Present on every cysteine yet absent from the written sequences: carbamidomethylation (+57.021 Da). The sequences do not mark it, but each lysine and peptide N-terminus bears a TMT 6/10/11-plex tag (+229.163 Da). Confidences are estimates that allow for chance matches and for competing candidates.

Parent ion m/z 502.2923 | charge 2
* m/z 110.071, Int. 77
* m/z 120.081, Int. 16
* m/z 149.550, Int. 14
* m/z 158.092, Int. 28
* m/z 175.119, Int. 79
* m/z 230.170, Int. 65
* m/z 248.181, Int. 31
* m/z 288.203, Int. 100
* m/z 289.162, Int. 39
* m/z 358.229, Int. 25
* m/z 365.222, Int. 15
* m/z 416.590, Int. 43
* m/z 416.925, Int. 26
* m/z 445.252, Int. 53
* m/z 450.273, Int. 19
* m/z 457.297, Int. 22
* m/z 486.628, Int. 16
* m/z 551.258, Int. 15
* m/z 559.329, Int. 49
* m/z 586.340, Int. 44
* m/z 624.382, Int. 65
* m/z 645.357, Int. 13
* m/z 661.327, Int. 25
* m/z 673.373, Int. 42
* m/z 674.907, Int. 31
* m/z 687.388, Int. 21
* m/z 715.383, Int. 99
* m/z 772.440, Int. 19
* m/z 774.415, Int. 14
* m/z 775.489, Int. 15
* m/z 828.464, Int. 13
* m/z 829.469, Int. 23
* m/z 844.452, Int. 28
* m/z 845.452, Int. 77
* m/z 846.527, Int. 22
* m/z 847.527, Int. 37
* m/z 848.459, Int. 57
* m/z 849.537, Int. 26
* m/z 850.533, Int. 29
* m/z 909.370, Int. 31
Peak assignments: y1 +R (175.119) | y4 +NVG (445.252) | y6 +TD (661.327) | b3 +ITD (559.329) | b4 +N (673.373) | b5 +V (772.440) | b6 +G (829.469) | y1-17 (158.092) | tag ion (230.170)
Best match: ITDNVGR
Posterior probability: 99%
Elemental formula: C39[13C]4H75N12[15N]O14
Calculated mass: 1002.5661 Da
Error: +3.9 ppm
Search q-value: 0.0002
Order not shown by the fragments: T2-D3

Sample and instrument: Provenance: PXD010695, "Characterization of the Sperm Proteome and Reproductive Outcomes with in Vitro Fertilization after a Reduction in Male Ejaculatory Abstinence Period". The sample is from Homo sapiens. Conditions of this sample: material: sperm from semen; clinical group: normal. Peptides were generated by digestion with trypsin. Fragmentation by HCD; spectra measured on Orbitrap Fusion.